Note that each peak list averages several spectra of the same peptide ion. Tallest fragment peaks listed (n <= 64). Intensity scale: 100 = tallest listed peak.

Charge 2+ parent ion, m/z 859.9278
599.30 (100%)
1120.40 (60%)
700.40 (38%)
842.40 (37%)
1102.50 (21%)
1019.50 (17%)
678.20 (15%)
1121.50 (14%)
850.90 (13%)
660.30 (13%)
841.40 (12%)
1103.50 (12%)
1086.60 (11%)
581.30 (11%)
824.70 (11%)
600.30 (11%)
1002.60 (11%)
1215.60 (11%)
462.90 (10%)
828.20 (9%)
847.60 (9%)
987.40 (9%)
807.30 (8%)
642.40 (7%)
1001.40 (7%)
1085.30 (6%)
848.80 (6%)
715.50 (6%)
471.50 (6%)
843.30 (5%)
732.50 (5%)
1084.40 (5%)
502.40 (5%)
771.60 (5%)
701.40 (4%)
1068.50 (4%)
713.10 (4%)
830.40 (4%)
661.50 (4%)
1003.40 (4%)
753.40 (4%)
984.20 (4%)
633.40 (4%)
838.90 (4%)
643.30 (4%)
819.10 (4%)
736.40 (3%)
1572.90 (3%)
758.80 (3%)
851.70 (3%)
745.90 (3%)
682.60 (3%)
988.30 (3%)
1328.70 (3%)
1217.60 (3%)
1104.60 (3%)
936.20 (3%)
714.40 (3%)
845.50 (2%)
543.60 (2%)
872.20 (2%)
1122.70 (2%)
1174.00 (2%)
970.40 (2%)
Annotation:
502.40	y_4
581.30	y_5-H2O
599.30	y_5
600.30	y_5 iso1
633.40	b_5
700.40	y_6
701.40	y_6 iso1
714.40	b_6-H2O
715.50	b_6-NH3
732.50	b_6
753.40	y_7-H2O
830.40	b_7-NH3
847.60	b_7
850.90	precursor-H2O++
970.40	y_9-NH3
987.40	y_9
988.30	y_9 iso1
1002.60	b_9-NH3
1003.40	b_9-NH3 iso1
1019.50	b_9
1068.50	y_10-H2O
1086.60	y_10
1102.50	b_10-H2O
1120.40	b_10
1121.50	b_10 iso1
1215.60	y_11
1217.60	b_11
1328.70	y_12
1572.90	b_14
Possible sequences: {"YLNLEVDTATPPEEK": "99%"}
Modifications: none
Elemental formula: C76H119N17O28
Explained intensity: 63%
Cleavages seen: 9 of 14
Organism: Schizosaccharomyces pombe

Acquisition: This one is from Schizosaccharomyces pombe. Fragmentation type: CID. Fragment m/z values are accurate only to about 0.5.